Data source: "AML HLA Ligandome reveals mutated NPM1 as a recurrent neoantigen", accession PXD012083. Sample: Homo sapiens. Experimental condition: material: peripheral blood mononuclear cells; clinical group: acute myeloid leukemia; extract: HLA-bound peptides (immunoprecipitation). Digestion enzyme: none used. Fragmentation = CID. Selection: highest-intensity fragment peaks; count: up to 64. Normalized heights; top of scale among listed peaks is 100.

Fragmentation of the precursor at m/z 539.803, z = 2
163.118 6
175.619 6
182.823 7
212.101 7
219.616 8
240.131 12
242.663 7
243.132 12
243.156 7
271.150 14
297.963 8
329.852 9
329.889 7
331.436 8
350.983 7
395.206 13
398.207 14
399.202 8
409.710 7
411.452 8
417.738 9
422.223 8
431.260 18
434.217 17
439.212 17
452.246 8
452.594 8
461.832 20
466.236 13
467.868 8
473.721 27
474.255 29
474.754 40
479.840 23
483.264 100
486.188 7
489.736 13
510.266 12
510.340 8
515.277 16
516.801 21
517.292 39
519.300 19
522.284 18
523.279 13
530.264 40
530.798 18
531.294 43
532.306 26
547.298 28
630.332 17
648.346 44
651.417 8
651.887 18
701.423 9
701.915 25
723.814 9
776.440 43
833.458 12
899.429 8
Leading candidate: NRYITKGNL
Certainty: confident, 99%
Not ruled out: -
Mods: none
Theoretical neutral mass: 1077.5931 Da
Matched intensity: 34%
Protein: Serine/threonine-protein phosphatase 4 regulatory subunit 3B (PPP4R3B, Q5MIZ7)
Location: 606-614
Protein's organism: Homo sapiens
Identified fragments:
431.260	y4
532.306	y5
271.150	b2
434.217	b3
547.298	b4
648.346	b5
776.440	b6
833.458	b7
474.255	b8^2+
515.277	y5-NH3
630.332	b5-H2O
243.156	a2
519.300	a4
530.798	p-H2O^2+
531.294	p-NH3^2+